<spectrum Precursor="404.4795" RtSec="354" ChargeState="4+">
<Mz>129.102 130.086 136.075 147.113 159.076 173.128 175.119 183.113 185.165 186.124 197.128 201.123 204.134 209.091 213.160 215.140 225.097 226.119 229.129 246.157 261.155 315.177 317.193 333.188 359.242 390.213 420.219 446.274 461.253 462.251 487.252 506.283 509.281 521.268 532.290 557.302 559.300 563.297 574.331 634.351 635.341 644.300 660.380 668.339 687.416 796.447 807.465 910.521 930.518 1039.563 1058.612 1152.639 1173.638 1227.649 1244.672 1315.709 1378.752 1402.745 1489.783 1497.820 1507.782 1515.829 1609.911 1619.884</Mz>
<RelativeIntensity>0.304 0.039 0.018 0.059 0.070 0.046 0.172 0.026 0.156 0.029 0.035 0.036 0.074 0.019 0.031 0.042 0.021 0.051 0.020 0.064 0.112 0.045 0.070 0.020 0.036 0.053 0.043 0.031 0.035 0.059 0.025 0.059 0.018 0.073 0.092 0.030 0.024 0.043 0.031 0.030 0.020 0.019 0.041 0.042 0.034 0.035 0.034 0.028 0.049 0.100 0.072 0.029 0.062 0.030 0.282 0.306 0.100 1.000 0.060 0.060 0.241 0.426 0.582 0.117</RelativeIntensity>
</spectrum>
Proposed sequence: VLSAADKGNVKAAWGK
Estimated confidence: 99%
Mods: none
Elemental formula: C72H119N21O21
Monoisotopic mass: 1613.8889 Da
Share of listed intensity explained: 57%
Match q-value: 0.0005
Neutral mass: 1613.889 Da
Fragment ions:
129.102	y1-18
130.086	y1-17
147.113	y1
159.076	int(SA)
173.128	int(LS-28)
183.113	int(LS-18)
185.165	a2
186.124	y2-18
201.123	int(LS)
204.134	y2
213.160	b2
390.213	y3
420.219	b9-17^2
461.253	y4
532.290	y5
660.380	y6
930.518	y9
1058.612	y10
1173.638	y11
1227.649	y12-17
1244.672	y12
1315.709	y13
1402.745	y14
1497.820	y15-18
1515.829	y15

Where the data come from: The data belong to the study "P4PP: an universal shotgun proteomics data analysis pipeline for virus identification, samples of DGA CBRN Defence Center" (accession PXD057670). Experimental condition: strain: Vero; material: cell culture supernatant; extract: SP3 bead-based trypsin digest. Proteins were subjected to digestion with trypsin. Data were collected on Q Exactive.